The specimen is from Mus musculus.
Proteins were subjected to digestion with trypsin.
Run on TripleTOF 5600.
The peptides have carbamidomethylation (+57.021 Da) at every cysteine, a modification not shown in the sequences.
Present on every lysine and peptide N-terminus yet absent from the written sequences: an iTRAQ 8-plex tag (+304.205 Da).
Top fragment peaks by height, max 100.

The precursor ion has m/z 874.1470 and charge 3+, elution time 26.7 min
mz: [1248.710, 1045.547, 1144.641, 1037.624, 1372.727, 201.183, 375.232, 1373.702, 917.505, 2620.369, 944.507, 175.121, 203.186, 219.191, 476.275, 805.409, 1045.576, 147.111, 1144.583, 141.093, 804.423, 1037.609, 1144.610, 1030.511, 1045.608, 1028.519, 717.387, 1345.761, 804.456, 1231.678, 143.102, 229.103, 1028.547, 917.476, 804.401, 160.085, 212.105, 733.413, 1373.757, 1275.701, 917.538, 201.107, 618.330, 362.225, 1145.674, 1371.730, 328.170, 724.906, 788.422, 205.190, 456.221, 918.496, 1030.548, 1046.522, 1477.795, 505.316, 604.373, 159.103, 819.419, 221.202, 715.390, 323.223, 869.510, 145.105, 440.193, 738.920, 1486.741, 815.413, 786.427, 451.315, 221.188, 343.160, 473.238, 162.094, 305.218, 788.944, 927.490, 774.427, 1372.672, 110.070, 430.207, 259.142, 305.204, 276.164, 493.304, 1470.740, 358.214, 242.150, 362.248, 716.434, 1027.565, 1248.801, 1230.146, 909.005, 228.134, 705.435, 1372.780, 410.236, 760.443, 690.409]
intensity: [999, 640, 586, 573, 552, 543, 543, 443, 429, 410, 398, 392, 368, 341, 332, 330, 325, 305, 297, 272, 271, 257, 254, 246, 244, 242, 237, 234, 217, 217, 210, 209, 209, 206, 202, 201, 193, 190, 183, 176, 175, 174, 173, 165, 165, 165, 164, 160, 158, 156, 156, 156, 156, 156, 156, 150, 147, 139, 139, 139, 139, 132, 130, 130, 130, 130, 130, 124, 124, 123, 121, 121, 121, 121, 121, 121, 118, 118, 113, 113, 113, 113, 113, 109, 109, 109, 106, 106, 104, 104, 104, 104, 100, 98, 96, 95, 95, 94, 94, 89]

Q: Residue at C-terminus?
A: R (arginine).

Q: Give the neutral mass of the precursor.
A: 2619.419 Da. Working: subtract the proton mass 1.00728 from the m/z, then multiply by 3.

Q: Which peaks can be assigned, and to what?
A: y1 +R (175.12) | y2 +T (276.16) | y3 +V (375.23) | y5 +QD (618.33) | y6 +V (717.39) | y7 +S (804.42) | y8 +L (917.51) | y9 +Q (1045.58) | y10 +V (1144.64) | y12 +PM (1372.73) | y13 +N (1486.74) | b2 +GN (476.28) | b4 +KE (1037.62) | b6 +PN (1248.71) | b7 +P (1345.76) | b8(2+) +M (738.92) | b11(2+) +VQL (909.01) | y2-NH3 (259.14) | y3-NH3 (358.21) | y4-NH3 (473.24) | y9-H2O (1027.57) | y9-NH3 (1028.55) | b6-NH3 (1231.68) | int. PMV (328.17) | int. VQD (343.16) | int. PNPM (440.19)

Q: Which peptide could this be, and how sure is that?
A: GNKEPNPMVQLSVQDVTR
Match probability: 99%

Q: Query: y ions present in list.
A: y1, y2, y3, y5, y6, y7, y8, y9, y10, y12 and y13.

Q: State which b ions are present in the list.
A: b2, b4, b6, b7, b8 and b11.

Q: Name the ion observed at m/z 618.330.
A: That peak, m/z 618.330, is y5: the last 5 residues (QDVTR), charge 1+.

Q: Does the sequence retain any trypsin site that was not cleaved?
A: The enzyme failed to cut after K3, giving a count of 1.